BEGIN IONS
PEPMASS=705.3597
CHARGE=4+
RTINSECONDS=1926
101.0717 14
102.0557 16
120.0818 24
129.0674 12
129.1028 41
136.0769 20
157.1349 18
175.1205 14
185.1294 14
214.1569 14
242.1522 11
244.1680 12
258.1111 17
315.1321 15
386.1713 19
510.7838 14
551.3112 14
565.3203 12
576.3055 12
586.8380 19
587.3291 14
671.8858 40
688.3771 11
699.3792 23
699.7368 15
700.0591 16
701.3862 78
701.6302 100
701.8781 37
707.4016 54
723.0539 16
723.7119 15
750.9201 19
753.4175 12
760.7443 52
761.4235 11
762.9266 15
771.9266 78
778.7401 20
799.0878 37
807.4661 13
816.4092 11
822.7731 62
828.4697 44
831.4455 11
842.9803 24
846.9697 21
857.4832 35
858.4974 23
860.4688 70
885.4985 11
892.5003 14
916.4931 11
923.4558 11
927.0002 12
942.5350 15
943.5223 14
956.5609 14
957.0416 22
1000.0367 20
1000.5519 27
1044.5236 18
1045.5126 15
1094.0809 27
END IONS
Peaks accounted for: {"y1": 175.1205, "y8": 916.4931, "y10 2+": 551.3112, "y11 2+": 586.8380, "y13 2+": 671.8858, "y14 2+": 707.4016, "y15 2+": 771.9266, "y16 2+": 828.4697, "y18 2+": 942.5350, "y19 2+": 1000.0367, "y21 2+": 1094.0809, "y22 3+": 778.7401, "b2": 129.0674, "b3": 258.1111, "b4": 386.1713, "y15-H2O 2+": 762.9266, "a2": 101.0717, "internal-AGL": 242.1522, "internal-GEQ": 315.1321, "imm E": 102.0557, "imm F": 120.0818}
ID: AGEQVFGMDDLIEAGLAGKPSSADKRR (confidence 99%)
Formula: C119H196N36O41S; Calculated monoisotopic mass: 2817.4079 Da; Mass error: +0.6 ppm; Cleavages seen: 15 of 26; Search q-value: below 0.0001; Order not fixed by the main ion series: A1-G2, G7-M8, D10-L11, G15-L16, G18-K19, P20-R26

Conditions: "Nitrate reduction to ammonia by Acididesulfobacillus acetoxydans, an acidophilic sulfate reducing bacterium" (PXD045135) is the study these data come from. Sample from Acididesulfobacillus acetoxydans. The digestion used trypsin. For these measurements the instrument was Orbitrap Exploris 480 and fragmentation was done by HCD.